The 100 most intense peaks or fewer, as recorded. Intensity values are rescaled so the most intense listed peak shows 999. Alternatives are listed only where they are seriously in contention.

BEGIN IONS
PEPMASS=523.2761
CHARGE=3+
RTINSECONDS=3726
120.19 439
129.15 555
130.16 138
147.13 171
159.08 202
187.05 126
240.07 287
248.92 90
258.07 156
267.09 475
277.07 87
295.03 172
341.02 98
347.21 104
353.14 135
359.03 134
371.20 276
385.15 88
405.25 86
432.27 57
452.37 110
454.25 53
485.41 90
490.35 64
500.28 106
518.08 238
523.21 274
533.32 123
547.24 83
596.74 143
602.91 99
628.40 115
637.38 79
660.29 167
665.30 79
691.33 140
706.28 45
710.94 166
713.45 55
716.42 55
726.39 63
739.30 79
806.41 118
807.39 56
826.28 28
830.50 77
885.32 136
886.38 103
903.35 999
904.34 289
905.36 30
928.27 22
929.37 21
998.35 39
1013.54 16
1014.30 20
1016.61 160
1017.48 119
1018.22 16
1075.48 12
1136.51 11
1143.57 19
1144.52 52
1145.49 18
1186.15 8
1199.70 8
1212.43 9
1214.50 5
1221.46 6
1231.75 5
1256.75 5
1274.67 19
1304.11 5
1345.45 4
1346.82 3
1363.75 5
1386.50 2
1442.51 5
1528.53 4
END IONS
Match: FFEKLPDGTWSLK
Estimated confidence: 99%
Other contenders: none
Calculated monoisotopic mass: 1566.8082 Da; Share of listed intensity explained: 57%; Cleavages seen: 10 of 12; Residues the ladder does not order: G8-T9, S11-L12
Ion assignments: y1 at 147.13, y3 at 347.21, y4 at 533.32, y6 at 691.33, y7 at 806.41, y8 at 903.35, y8^2 at 452.37, y9 at 1016.61, y10 at 1144.52, y12^2 at 710.94, b2 at 295.03, b5 at 665.30, b9^2 at 518.08, y1-H2O at 129.15, y11-H2O^2 at 628.40, a2 at 267.09, b2-H2O or b4^2 at 277.07, immonium F at 120.19, immonium W at 159.08, y7 iso1 at 807.39, y8 iso1 at 904.34, y9 iso1 at 1017.48, y10 iso1 at 1145.49

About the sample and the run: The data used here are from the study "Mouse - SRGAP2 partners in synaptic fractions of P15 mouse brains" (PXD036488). Sample from Mus musculus. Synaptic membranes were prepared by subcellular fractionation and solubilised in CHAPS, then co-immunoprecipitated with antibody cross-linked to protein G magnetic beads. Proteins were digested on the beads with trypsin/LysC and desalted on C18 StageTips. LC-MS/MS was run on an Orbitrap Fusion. Sample conditions: strain: Swiss; material: brain synaptic membrane fraction; time: postnatal day 15; extract: co-immunoprecipitation, on-bead tryptic digest. The peptides result from digestion with trypsin. The fragmentation method was HCD, and the measurements were made on Orbitrap Fusion. Fragments were measured at unit resolution, so match them within 0.5 m/z.